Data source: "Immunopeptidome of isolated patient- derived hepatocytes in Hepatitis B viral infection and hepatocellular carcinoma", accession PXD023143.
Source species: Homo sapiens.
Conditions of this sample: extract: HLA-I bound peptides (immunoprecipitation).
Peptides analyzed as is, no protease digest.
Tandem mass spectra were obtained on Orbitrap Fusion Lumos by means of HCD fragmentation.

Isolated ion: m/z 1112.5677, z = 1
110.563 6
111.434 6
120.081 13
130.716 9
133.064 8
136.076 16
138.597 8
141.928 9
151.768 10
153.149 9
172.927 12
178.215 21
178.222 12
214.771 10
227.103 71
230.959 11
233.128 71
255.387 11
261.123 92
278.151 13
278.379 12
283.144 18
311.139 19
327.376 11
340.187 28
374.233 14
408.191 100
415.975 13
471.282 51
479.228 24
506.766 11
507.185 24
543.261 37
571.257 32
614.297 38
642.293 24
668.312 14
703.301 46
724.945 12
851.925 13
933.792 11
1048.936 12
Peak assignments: 374.233 y3, 471.282 y4, 261.123 b2, 408.191 b3, 571.257 b4, 642.293 b5, 233.128 a2, 543.261 a4, 614.297 a5, 227.103 internal-PE, 283.144 internal-YF-CO, 311.139 internal-YF, 340.187 internal-PEL, 479.228 internal-FYAP, 120.081 imm(F), 136.076 imm(Y)
First choice: PYFYAPELL
Conf.: 0.98
Modifications: none
Formula: C57H77N9O14
Precursor mass error: +1.3 ppm
Share of listed intensity explained: 66%
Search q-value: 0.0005
Order not fixed by the main ion series: P1-Y2, E7-L9